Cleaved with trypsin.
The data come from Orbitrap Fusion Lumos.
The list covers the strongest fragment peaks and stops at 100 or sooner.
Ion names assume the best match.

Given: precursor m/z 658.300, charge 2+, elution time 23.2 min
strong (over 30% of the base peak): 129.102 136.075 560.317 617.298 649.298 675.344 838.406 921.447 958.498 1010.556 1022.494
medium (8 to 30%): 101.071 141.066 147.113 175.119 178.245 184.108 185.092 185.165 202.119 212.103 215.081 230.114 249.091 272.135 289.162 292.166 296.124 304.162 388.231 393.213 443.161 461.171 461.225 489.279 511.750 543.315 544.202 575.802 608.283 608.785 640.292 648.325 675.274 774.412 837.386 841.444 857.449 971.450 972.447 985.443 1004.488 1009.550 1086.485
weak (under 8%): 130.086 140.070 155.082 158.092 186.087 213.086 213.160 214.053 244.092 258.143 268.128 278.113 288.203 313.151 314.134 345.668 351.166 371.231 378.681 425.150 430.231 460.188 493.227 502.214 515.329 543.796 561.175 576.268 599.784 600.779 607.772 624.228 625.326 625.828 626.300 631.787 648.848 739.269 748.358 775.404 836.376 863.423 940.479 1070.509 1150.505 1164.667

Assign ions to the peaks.
101.071 a1 | 136.075 Y immonium | 158.092 y1-NH3 | 175.119 y1 | 202.119 a2 | 212.103 b2-H2O | 213.086 b2-NH3 | 230.114 b2 | 272.135 y2-NH3 | 289.162 y2 | 313.151 b3-H2O | 314.134 b3-NH3 | 388.231 y3 | 460.188 b4-H2O | 461.171 b4-NH3 | 461.225 y8-CH4SO++ | 489.279 y4 | 493.227 y8++ | 560.317 y5 | 624.228 b5-NH3 | 626.300 prec-CH4SO++ | 649.298 prec-H2O++ | 675.344 y6 | 739.269 b6-NH3 | 838.406 y7 | 921.447 y8-CH4SO | 985.443 y8 | 1022.494 y9-CH4SO | 1086.485 y9

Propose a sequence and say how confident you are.
QTTM(ox)YDATVNR
Confidence: 0.99
Other contenders: n/a

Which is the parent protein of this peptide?
TonB-dependent receptor (CTM59_04425, A0A2M8TN34), residues 266 to 276 (other genes whose proteins hold it: 7).